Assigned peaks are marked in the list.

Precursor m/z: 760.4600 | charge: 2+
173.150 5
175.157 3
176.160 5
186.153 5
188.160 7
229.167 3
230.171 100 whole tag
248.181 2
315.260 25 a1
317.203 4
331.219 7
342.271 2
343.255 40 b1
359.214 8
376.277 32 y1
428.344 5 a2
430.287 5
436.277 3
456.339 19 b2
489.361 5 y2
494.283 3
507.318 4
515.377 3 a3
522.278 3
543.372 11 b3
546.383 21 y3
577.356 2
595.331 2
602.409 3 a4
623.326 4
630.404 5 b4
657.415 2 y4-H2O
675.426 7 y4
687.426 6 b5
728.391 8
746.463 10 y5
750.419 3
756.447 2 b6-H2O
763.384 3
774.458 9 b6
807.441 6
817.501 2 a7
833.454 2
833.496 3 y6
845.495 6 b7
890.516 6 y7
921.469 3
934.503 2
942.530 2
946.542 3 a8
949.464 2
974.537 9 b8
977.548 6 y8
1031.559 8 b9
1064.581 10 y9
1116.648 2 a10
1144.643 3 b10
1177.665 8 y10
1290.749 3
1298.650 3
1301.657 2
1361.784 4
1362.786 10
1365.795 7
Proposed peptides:
1. [+229.1629]-LLSSGSAEGLK[+229.1629], probability 0.99
Modified residues: a TMT 6/10/11-plex tag on the N-terminus and a TMT 6/10/11-plex tag on K11
Elemental formula: C61[13C]8H120N14[15N]2O21
Theoretical neutral mass: 1518.9023 Da
Precursor error: +2.1 ppm
Matched intensity: 73%
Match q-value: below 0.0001
From protein: IgLON family member 5 (Iglon5, Q8HW98)
Location: 256-266
Organism: Mus musculus
Measured neutral mass: 1518.905 Da

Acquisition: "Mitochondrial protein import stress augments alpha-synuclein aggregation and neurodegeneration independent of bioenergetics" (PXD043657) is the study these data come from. Derived from Mus musculus. The sample was digested using trypsin. Data were collected on Orbitrap Fusion Lumos.